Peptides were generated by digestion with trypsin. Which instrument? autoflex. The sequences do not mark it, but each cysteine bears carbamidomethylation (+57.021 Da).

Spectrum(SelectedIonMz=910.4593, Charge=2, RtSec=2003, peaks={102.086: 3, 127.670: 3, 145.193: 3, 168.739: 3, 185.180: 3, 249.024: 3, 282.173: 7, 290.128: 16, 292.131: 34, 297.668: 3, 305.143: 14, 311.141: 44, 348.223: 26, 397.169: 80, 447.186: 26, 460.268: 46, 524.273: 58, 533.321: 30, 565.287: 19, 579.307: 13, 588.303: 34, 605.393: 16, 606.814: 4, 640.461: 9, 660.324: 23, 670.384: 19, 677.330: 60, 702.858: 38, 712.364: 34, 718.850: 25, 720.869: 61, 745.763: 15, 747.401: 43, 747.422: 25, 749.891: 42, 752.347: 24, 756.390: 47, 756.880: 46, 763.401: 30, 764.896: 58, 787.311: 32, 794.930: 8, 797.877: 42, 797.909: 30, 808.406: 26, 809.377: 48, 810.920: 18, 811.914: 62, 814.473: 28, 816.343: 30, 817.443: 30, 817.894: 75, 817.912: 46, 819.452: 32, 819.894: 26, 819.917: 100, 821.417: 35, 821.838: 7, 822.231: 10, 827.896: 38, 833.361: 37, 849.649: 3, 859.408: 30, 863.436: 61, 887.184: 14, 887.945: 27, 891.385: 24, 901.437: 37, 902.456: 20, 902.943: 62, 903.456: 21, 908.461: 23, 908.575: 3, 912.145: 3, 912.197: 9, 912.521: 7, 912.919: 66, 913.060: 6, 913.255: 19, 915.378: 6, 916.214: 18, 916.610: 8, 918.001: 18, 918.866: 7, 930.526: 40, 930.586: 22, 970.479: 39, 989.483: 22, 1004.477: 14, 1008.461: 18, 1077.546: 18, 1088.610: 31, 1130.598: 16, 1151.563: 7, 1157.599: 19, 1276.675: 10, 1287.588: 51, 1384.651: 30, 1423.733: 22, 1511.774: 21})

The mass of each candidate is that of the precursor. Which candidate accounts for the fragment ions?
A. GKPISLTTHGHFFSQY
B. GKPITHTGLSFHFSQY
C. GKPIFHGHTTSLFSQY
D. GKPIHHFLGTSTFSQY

D = GKPIHHFLGTSTFSQY.

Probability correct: 99%
Peak annotations: 397.169 -> y3, 833.361 -> y7, 1287.588 -> y11, 817.894 -> y14^2, 533.321 -> b5, 670.384 -> b6, 817.443 -> b7, 930.526 -> b8, 1088.610 -> b10, 1276.675 -> b12, 1423.733 -> b13, 712.364 -> b13^2, 819.917 -> b15^2, 816.343 -> y7-17, 809.377 -> y14-17^2, 912.521 -> b8-18, 1157.599 -> b11-18, 579.307 -> b11-18^2, 810.920 -> b15-18^2, 901.437 -> precursor-18^2